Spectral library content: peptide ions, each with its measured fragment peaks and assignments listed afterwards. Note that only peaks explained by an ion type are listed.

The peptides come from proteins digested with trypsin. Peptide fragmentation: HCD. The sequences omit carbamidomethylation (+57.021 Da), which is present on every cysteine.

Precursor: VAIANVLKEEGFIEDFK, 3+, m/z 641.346
-----
[143.118, 56] a2
[147.113, 30] y1
[157.133, 40] int. AI-28
[171.113, 79] b2
[185.128, 53] int. AI
[186.087, 34] int. AN
[256.165, 12] int. AIA
[284.195, 21] b3
[285.155, 31] int. ANV
[294.180, 82] y2
[299.170, 22] int. IAN
[370.207, 12] int. AIAN
[398.240, 17] int. IANV
[409.208, 23] y3
[469.273, 15] b5
[538.249, 25] y4
[651.336, 23] y5
[677.846, 18] y11^2+
[727.383, 13] y12^2+
[784.405, 40] y13^2+
[819.923, 81] y14^2+
[855.423, 30] y7
[876.463, 76] y15^2+
[876.964, 100] y15^2+ 13C
[911.983, 56] y16^2+
[984.464, 21] y8
[1113.514, 32] y9
[1241.604, 20] y10
[1242.602, 22] y10 13C
[1354.693, 15] y11
[1355.688, 16] y11 13C
-----
Match confidence: 0.99

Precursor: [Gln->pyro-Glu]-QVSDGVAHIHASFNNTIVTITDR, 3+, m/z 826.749
-----
[260.088, 17] int. SDG
[290.145, 6] y2
[298.140, 6] b3
[322.187, 6] int. AHI
[374.166, 6] y3-17
[391.193, 12] y3
[413.165, 7] b4
[470.188, 23] b5
[504.278, 12] y4
[514.251, 13] b10^2+
[541.262, 10] b11-17^2+
[549.770, 10] b11^2+
[569.256, 11] b6
[584.284, 8] b12-18^2+
[593.287, 13] b12^2+
[605.325, 53] y5
[704.394, 100] y6
[723.842, 15] b14^2+
[724.342, 16] b14^2+ 13C
[749.355, 6] a8
[777.353, 18] b8
[780.863, 18] b15^2+
[817.485, 47] y7
[820.749, 10] prec-18^3+
[821.080, 35] prec-17^3+
[822.384, 24] b16-18^2+
[831.386, 17] b16^2+
[831.888, 20] b16^2+ 13C
[878.923, 7] b17-18^2+
[879.423, 11] b17-17^2+
[887.931, 8] b17^2+
[890.437, 13] b9
[918.526, 26] y8
[937.468, 6] b18^2+
[955.498, 9] y17^2+
[955.998, 12] y17^2+ 13C
[1027.495, 13] b10
[1032.569, 17] y9
[1098.534, 9] b11
[1146.610, 13] y10
[1293.675, 6] y11
[1380.715, 8] y12
-----
Match confidence: 0.99